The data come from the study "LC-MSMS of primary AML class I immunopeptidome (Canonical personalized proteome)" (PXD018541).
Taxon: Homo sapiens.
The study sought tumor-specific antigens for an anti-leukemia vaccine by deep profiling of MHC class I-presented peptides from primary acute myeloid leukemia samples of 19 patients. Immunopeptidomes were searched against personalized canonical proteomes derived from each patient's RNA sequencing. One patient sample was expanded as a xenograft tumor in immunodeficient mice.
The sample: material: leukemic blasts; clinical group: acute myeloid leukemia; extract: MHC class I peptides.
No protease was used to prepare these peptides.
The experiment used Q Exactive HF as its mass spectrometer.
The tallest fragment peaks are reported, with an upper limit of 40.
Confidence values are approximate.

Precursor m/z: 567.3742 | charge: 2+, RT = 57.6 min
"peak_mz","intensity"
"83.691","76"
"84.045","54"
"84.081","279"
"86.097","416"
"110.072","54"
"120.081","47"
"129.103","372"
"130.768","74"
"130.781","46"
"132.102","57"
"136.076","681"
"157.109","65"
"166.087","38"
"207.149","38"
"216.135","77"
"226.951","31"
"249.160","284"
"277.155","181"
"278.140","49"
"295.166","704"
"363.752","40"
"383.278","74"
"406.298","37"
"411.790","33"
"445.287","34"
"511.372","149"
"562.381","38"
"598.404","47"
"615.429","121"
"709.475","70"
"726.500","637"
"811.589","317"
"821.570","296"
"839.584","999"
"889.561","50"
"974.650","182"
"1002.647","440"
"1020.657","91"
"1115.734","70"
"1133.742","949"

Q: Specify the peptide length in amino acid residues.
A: A total of 9 residues.

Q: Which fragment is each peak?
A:
  84.081 immonium K-NH3
  86.097 immonium L/I
  132.102 y1
  136.076 immonium Y
  216.135 internal KS
  277.155 y2-H2O
  295.166 y2
  363.752 b6 2+
  383.278 b3
  511.372 b4
  598.404 b5
  709.475 b6-NH3
  726.500 b6
  811.589 a7
  821.570 b7-H2O
  839.584 b7
  974.650 a8
  1002.647 b8
  1133.742 parent

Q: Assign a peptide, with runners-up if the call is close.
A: RLLKSKLYL
Confidence: 0.99

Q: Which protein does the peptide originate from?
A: Microsomal glutathione S-transferase 1 (MGST1, P10620), residues 147 to 155.